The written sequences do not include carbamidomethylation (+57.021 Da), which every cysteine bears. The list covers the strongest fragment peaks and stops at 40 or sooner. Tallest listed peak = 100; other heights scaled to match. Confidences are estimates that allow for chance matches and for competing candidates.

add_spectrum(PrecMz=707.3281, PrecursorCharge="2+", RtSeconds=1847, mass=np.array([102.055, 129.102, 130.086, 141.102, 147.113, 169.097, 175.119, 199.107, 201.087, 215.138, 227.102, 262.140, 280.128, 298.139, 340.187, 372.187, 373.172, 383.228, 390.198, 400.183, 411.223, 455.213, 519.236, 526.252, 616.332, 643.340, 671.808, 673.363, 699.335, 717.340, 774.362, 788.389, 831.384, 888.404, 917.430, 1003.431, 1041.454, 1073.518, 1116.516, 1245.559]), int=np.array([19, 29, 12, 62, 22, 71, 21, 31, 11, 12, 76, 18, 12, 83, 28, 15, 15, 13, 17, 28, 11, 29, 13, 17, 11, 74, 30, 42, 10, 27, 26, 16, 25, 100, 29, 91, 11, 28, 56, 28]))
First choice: APELDGGGPTEQDK
Probability correct: 0.99
Other possibilities: none close
Modified residues: none
Formula: C58H92N16O25
Monoisotopic mass: 1412.6420 Da
Matched intensity: 78%
Cleavages seen: 12 of 13
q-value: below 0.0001
Source protein: Ral GTPase-activating protein subunit alpha-2 (RALGAPA2, Q2PPJ7)
Location: 346-359
Protein's organism: Homo sapiens
Order taken from the database: P9-T10
Marked peaks: E immonium at 102.055 | y1-18 at 129.102 | y1-17 at 130.086 | a2 at 141.102 | y1 at 147.113 | b2 at 169.097 | int. PT at 199.107 | int. PE at 227.102 | y2 at 262.140 | b3-18 at 280.128 | b3 at 298.139 | int. PEL at 340.187 | y3-18 at 372.187 | y3-17 at 373.172 | a4 at 383.228 | y3 at 390.198 | b4 at 411.223 | int. PELD at 455.213 | y4 at 519.236 | b5 at 526.252 | y13^2 at 671.808 | y6-18 at 699.335 | y6 at 717.340 | y7 at 774.362 | y8 at 831.384 | y9 at 888.404 | y10 at 1003.431 | y11 at 1116.516 | y12 at 1245.559

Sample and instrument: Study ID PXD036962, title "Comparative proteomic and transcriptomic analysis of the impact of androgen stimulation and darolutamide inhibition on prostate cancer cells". The sample is from Homo sapiens. Proteins were proteolysed with trypsin. Data were collected with HCD fragmentation on Q Exactive Plus.